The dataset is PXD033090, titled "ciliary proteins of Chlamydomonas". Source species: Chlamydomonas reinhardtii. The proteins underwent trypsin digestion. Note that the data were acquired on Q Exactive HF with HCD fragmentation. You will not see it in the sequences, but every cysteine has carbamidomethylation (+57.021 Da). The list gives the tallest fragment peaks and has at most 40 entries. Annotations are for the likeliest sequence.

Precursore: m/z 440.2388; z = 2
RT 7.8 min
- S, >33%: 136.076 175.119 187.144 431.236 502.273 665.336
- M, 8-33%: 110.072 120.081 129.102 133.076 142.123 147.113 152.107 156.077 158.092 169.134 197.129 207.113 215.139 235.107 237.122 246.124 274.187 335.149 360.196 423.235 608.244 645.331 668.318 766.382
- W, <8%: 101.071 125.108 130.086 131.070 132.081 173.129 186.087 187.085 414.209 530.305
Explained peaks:
- y1 +R, 175.119
- y3 +GQ, 360.196
- y4 +A, 431.236
- y5 +A, 502.273
- y6 +Y, 665.336
- y7 +T, 766.382
- b2 +LT, 215.139
- y1-NH3, 158.092
- y4-NH3, 414.209
- b2-H2O, 197.129
- a2, 187.144
- internal GQ, 186.087
- internal YA-CO, 207.113
- internal YA, 235.107
- Imm-Q, 101.071
- Imm-Y, 136.076
Leading candidate: LTYAAGQR
Estimated probability: 99%
Modifications: none; Precursor mass error: +2.3 ppm; Share of listed intensity explained: 61%; Backbone bonds with an ion: 6 of 7; Protein's organism: Chlamydomonas reinhardtii